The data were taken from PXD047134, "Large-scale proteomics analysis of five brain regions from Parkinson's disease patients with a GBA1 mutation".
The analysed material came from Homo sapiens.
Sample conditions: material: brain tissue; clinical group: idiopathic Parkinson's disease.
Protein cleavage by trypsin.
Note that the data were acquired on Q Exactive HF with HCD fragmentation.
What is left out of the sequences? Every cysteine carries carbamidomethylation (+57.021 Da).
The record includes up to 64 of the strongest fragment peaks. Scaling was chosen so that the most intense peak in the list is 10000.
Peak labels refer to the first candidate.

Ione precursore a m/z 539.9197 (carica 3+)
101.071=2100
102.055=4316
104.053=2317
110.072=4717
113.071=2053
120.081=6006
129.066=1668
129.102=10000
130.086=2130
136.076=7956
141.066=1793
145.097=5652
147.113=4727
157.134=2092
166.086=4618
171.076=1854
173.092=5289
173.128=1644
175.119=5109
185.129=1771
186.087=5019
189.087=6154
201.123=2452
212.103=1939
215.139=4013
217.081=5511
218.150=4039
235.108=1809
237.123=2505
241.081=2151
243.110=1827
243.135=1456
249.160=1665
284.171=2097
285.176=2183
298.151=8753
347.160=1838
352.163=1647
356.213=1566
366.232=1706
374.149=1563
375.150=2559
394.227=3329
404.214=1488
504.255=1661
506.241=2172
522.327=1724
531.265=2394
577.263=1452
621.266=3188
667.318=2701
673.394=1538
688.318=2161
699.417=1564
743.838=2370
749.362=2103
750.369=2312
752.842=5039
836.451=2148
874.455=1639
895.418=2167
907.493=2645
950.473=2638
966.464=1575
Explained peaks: 175.119 y1 +R; 506.241 y4 +EMA; 621.266 y5 +D; 749.362 y6 +K; 688.318 y12++; 752.842 y13++ +E; 243.135 b2 +LE; 743.838 y13-H2O++; 215.139 a2; 102.055 immonium E; 104.053 immonium M
Peptide call: LEEEGQ[-17.0265]SLKDEMAR
Confidence: less likely, 35%
Precursor neutral mass: 1616.737 Da